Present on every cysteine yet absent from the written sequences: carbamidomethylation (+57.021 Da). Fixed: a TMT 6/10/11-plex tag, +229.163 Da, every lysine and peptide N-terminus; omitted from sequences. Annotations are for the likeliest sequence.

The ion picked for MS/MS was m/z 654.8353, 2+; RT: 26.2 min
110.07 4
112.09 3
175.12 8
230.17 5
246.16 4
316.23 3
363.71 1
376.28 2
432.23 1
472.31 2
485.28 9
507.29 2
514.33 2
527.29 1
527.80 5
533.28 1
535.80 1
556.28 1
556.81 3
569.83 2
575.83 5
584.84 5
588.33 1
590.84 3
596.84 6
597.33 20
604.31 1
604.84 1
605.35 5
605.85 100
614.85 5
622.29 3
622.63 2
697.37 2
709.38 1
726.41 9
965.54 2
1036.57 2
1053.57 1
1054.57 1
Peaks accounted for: 175.12 is y1 +R, 246.16 is y2 +A, 514.33 is b2 +QR, 726.41 is b4 +PD, 363.71 is b4²⁺, 485.28 is y5-H3PO4, 697.37 is y7-H3PO4, 709.38 is b4-NH3, 965.54 is b7-H3PO4, 1036.57 is b8-H3PO4, 605.85 is p-H3PO4²⁺, 112.09 is immonium R-NH3, 230.17 is intact tag
Best hit: QRPDLGS[Phospho]AR, probability 98%
Monoisotopic mass: 1307.6550 Da
Intensity explained: 63%
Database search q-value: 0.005
Source protein: DNA replication licensing factor MCM4 (Mcm4, P49717)
Residues: 113-121
Neutral mass: 1307.656 Da

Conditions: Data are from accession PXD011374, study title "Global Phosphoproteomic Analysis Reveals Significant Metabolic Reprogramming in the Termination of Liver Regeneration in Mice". Source species: Mus musculus. Conditions of this sample: material: liver; extract: phosphopeptides (IMAC enrichment). Digestion was done with trypsin. Measured on Q Exactive Plus (HCD).